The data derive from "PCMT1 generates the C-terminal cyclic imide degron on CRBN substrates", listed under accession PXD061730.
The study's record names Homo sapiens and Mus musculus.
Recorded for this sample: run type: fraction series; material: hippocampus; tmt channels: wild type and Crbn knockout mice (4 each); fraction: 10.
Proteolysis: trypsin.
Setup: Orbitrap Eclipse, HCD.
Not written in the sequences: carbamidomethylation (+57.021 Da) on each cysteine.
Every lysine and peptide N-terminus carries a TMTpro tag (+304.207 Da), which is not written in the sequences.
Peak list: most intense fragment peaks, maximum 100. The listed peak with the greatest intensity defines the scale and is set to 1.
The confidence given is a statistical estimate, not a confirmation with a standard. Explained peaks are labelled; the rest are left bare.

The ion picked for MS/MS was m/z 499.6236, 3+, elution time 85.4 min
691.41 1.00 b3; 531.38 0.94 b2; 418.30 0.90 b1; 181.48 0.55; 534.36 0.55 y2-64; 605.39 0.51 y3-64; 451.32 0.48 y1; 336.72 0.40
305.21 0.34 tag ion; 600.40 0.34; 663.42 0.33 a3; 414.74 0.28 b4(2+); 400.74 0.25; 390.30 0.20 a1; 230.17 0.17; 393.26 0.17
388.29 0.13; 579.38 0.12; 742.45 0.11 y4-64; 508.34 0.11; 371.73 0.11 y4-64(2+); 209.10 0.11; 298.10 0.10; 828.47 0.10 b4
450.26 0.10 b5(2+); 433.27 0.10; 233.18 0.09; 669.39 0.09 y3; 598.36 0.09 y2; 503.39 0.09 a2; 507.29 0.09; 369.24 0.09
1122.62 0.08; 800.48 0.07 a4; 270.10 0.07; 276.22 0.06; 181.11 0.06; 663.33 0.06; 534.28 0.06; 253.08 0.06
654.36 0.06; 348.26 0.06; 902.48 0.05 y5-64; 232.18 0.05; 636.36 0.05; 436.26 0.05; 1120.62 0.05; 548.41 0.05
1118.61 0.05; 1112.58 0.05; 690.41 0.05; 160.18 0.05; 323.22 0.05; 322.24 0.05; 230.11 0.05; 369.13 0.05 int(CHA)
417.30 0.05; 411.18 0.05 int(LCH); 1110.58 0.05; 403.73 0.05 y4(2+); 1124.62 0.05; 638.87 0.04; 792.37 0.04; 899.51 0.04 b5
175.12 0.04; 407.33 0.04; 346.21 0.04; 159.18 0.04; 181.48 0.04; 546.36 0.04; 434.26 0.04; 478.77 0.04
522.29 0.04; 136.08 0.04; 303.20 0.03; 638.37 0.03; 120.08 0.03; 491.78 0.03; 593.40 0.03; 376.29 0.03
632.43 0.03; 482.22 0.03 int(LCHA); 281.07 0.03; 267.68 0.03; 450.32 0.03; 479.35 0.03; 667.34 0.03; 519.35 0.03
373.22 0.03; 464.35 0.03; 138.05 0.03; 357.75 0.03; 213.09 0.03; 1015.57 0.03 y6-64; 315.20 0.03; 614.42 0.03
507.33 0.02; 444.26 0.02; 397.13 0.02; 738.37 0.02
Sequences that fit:
* LLCHAM(+15.99)K (99%)
Elemental formula: C53[13C]14H115N13[15N]4O16S2
Mass error: -0.7 ppm
Bonds covered: 6 of 6
Neutral mass: 1495.849 Da
Residues whose order the peaks leave open: none